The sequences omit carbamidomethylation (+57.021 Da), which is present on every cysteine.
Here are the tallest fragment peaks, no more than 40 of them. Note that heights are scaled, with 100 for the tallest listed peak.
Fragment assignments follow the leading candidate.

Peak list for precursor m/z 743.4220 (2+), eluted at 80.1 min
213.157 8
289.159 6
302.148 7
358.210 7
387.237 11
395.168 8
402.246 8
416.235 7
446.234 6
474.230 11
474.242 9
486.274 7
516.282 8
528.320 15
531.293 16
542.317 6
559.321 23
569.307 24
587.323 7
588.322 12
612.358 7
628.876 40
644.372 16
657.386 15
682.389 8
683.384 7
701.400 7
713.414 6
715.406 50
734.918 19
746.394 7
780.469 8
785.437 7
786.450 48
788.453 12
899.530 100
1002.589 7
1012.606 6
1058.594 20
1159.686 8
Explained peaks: y2 +NR (289.159); y3 +L (402.246); y4 +E (531.293); y5 +L (644.372); y6 +A (715.406); y7 +A (786.450); y8 +L (899.530); y9 +I (1012.606); y10 +F (1159.686); y11^2 +P (628.876); y12^2 +G (657.386); b5 (474.230); b6 +I (587.323); b6-H2O (569.307); b7-H2O (682.389); a6 (559.321); p-NH3^2 (734.918); internal GPF (302.148); internal PFI (358.210)
Leading candidate: ATGPFILAALELNR (99%)
Formula: C68H112N18O19; Calculated mass: 1484.8351 Da; Error: -3.8 ppm; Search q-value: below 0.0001; Precursor neutral mass: 1484.829 Da

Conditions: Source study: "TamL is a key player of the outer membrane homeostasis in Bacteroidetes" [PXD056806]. In terms of species, the sample is from Flavobacterium johnsoniae. Cleaved with trypsin. The instrument used was timsTOF Pro.